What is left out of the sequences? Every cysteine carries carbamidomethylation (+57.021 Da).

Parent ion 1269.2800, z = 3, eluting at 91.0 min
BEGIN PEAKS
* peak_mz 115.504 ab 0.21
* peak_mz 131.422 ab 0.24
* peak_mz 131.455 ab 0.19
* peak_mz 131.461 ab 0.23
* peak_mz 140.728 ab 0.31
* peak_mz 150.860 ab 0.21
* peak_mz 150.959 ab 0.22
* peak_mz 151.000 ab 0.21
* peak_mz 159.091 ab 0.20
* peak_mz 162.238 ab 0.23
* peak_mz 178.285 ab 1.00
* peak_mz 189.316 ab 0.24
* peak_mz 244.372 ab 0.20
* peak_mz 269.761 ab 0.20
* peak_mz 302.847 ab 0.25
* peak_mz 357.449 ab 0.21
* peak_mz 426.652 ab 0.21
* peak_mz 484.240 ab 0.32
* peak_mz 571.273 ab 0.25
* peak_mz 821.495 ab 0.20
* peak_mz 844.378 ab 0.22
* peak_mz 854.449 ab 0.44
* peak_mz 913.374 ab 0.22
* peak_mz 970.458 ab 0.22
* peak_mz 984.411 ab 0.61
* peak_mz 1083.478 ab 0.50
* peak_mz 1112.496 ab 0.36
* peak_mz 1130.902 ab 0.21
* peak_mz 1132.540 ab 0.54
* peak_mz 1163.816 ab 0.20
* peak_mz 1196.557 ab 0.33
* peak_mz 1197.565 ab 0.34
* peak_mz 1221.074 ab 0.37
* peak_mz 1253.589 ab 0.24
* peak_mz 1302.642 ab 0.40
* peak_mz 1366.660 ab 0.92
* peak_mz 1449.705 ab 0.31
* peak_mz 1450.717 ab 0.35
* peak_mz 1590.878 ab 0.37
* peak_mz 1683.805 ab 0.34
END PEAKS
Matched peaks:
Imm-W: 159.09
internal-PSGLE: 484.24
internal-PSGLES: 571.27
y9: 854.45
b8: 913.37
y18-NH3^2: 970.46
b9: 984.41
b10: 1083.48
y11: 1132.54
b11: 1196.56
b11 13C: 1197.57
b12: 1253.59
y13: 1302.64
b13: 1366.66
y14: 1449.71
y14 13C: 1450.72
y16: 1683.81
Interpretation: VEMEDAHTAVIGLPSGLESWSFFAVYDGHAGSQVAK, good
Chemical formula: C171H253N43O54S | Theoretical neutral mass: 3804.8094 Da | Share of listed intensity explained: 51% | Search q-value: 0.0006 | Protein: Protein phosphatase 1A (PPM1A, P35813) | Protein's organism: Homo sapiens | Measured neutral mass: 3804.818 Da | Residues the ladder does not order: V1-T8, P14-W20, S21-F22, A24-V25, Y26-D27, G28-K36

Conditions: organism=Homo sapiens. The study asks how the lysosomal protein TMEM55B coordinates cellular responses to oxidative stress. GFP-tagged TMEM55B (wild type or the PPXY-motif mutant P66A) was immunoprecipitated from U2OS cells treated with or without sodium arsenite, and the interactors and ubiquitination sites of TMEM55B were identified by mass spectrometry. The sample: strain: U2OS; material: cells; genotype: overexpression of TMEM55B-GFP; extract: GFP immunoprecipitation, gel bands. Cleavage enzyme: trypsin. Tandem mass spectra were obtained on Orbitrap Fusion Lumos by means of HCD fragmentation.